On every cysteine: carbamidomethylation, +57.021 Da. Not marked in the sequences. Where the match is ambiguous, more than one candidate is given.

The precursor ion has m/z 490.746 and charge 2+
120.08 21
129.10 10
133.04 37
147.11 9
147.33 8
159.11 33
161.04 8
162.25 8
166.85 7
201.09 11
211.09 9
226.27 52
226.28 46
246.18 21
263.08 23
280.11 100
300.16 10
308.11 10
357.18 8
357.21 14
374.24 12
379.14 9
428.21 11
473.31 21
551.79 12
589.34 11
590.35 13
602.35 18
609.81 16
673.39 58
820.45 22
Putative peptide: CFAEVQVK
Probability: 99%
Elemental formula: C43H69N11O13S; Bond coverage: 7 of 7; Residues the ladder does not order: none
Fragment matches: 280.11 [a2] | 673.39 [y6] | 133.04 [a1] | 820.45 [y7] | 120.08 [immonium F] | 473.31 [y4] | 246.18 [y2] | 602.35 [y5] | 357.21 [y3-NH3] | 374.24 [y3] | 428.21 [internal AEVQ] | 201.09 [internal AE] | 308.11 [b2] | 300.16 [internal AEV] | 129.10 [y1-H2O] | 379.14 [b3] | 147.11 [y1] | 357.18 [internal EVQ]

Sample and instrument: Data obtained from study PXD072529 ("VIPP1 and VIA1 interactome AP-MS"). Species in the dataset: Synechocystis sp. PCC 6803 and Chlamydomonas reinhardtii. Sample details: extract: co-immunoprecipitation eluate, in-gel trypsin digest. Protease used: trypsin. Fragmentation technique: HCD.